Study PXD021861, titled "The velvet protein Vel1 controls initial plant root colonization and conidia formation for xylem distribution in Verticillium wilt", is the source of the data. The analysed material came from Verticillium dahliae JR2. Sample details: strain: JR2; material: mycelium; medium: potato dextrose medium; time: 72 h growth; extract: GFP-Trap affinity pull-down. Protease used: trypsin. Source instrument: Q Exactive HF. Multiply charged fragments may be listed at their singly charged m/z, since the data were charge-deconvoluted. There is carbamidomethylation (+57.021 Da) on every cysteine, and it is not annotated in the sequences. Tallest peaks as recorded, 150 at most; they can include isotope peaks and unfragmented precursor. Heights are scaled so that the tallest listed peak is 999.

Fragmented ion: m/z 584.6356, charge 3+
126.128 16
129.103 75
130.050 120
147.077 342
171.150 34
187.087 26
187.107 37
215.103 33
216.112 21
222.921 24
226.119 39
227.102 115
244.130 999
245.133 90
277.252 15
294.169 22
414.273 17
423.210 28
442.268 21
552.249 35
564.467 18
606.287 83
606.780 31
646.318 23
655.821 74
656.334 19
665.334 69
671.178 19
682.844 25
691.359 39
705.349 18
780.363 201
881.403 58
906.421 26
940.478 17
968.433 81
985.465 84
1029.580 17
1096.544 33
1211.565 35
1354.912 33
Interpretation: RHEELDTSKDVVVPQ
Certainty: confident, 99%
Mods: none | Measured neutral mass: 1750.885 Da
Annotation: y1 (147.08); y2 (244.13); y4 (442.27); b2 (294.17); b3 (423.21); b4 (552.25); b5 (665.33); b6 (780.36); b7 (881.40); b8 (968.43); b9 (1096.54); b10 (1211.57); b10(2+) (606.29); b11(2+) (655.82); b12(2+) (705.35); y1-17 (130.05); y2-18 (226.12); y2-17 (227.10); y12-18(2+) (656.33); int DV-28 (187.11); int DV (215.10); y2 13C (245.13)